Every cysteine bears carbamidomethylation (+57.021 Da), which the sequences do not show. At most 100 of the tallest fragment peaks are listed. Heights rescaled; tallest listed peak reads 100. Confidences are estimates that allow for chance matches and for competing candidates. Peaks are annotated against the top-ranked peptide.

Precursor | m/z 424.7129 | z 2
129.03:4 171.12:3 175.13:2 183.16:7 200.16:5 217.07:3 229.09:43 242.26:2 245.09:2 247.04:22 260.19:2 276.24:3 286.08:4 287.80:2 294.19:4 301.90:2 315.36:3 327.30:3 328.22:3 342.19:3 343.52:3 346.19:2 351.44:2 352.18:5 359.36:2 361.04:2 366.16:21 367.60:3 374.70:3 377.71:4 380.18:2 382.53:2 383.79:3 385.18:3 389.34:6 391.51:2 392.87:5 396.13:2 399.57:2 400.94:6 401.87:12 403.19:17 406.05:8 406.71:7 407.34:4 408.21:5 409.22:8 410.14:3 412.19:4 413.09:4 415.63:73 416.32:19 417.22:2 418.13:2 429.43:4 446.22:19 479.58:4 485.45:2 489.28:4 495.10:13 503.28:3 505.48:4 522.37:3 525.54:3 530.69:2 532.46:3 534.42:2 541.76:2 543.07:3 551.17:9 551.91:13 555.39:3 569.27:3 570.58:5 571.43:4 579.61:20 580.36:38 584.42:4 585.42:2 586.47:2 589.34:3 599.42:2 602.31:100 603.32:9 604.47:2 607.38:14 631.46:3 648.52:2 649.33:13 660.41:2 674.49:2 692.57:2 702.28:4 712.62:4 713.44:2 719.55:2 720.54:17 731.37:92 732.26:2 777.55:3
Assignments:
247.04 → y2 +EV
346.19 → y3 +V
403.19 → y4 +G
649.33 → y6 +DM
200.16 → b2 +AK
446.22 → b4 +DM
503.28 → b5 +G
602.31 → b6 +V
731.37 → b7 +E
366.16 → b7^2
229.09 → y2-H2O
328.22 → y3-H2O
385.18 → y4-H2O
183.16 → b2-NH3
415.63 → parent-H2O^2
603.32 → b6 13C
732.26 → b7 13C
Putative peptide: AKDMGVEV 99%
PTMs: none
Precursor mass error: +0.3 ppm
Matched intensity: 53%
Backbone bonds with an ion: 5 of 7
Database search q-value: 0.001
Measured neutral mass: 847.411 Da
Order taken from the database: A1-K2, D3-M4

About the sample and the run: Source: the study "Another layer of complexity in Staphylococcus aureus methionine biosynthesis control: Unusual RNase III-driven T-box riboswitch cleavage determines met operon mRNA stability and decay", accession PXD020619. Material from Staphylococcus aureus subsp. aureus str. Newman was analysed. The enzyme used for digestion was trypsin. Fragmentation type: CID. The fragment scans are low resolution (about ±0.5 m/z).